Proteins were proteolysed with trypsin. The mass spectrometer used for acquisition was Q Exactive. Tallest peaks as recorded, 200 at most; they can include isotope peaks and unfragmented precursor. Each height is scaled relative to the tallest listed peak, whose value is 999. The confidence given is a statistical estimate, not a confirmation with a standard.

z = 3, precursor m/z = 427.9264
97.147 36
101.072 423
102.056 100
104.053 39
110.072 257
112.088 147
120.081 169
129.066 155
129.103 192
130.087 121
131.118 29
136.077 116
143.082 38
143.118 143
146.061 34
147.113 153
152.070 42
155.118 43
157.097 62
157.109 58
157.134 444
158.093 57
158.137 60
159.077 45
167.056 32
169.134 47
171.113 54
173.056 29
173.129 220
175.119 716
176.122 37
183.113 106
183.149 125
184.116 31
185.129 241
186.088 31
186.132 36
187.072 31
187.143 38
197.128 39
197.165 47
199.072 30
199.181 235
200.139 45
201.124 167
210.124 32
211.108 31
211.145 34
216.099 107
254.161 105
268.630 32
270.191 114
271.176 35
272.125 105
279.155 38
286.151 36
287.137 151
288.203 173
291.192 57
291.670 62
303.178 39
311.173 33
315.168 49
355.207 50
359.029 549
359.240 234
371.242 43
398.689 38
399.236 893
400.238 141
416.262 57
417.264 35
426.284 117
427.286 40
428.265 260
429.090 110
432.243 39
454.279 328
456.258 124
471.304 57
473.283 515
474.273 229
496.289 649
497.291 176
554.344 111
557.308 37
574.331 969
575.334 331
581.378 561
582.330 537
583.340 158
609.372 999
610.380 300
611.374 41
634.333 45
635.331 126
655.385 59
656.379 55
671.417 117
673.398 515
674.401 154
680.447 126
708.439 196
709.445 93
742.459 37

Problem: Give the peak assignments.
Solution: 102.056 (imm. E); 112.088 (imm. R-NH3); 157.109 (y1-H2O); 157.134 (int. AI-CO); 158.093 (y1-NH3); 158.137 (int. AI-CO iso1); 173.129 (int. VT-CO); 175.119 (y1); 176.122 (y1 iso1); 183.113 (int. VT-H2O); 183.149 (int. PI-CO); 184.116 (int. VT-H2O iso1); 185.129 (int. AI); 186.088 (int. NA); 186.132 (int. AI iso1); 201.124 (int. VT); 211.145 (int. PI); 216.099 (int. TN); 270.191 (b2); 271.176 (y2-NH3); 279.155 (y5-NH3^2); 287.137 (int. TNA); 288.203 (y2); 315.168 (int. VTN); 359.240 (y3); 371.242 (a3); 399.236 (b3); 400.238 (b3 iso1); 456.258 (y4-NH3); 473.283 (y4); 496.289 (b4); 497.291 (b4 iso1); 557.308 (y5-NH3); 574.331 (y5); 575.334 (y5 iso1); 581.378 (a5); 609.372 (b5); 610.380 (b5 iso1); 655.385 (y6-H2O); 656.379 (y6-NH3); 673.398 (y6); 674.401 (y6 iso1); 680.447 (a6); 708.439 (b6); 709.445 (b6 iso1)

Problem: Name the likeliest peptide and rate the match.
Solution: RLEPIVTNAIR
ID confidence: 0.99
Other possibilities: -

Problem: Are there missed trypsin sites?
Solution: The missed-cleavage count is 1, with no cut after R1.